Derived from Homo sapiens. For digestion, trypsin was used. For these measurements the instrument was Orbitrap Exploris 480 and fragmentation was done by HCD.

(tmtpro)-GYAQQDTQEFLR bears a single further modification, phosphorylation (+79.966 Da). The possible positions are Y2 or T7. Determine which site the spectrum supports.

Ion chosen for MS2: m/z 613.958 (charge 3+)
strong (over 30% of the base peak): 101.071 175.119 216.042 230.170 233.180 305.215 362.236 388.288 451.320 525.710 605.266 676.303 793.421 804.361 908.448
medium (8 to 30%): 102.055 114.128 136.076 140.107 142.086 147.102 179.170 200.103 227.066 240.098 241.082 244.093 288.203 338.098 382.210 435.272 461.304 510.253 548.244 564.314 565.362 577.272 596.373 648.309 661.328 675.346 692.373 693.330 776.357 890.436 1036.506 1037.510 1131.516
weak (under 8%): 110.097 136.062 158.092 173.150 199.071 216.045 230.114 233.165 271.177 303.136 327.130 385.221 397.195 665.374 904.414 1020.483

The answer is Y2, corresponding to (tmtpro)-GY(ph)AQQDTQEFLR. b2 at 605.266, b3 at 676.303 and y7 at 908.448 can be explained by Y2 but not by T7.

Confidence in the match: 99%
Interpreted peaks:
- b2, 605.27
- b3, 676.30
- y1, 175.12
- imm Y(ph), 216.04
- cleaved tag, 305.22
- imm Q, 101.07
- y7, 908.45
- b4, 804.36
- y6, 793.42
- b1, 362.24
- a3, 648.31
- y5, 692.37
- y3, 435.27
- y4, 564.31
- y5-NH3, 675.35
- a2, 577.27
- imm E, 102.06
- y8 iso1, 1037.51
- y7-H2O, 890.44
- y2, 288.20
- y8, 1036.51
- imm Y, 136.08
- y2-NH3, 271.18
- y1-NH3, 158.09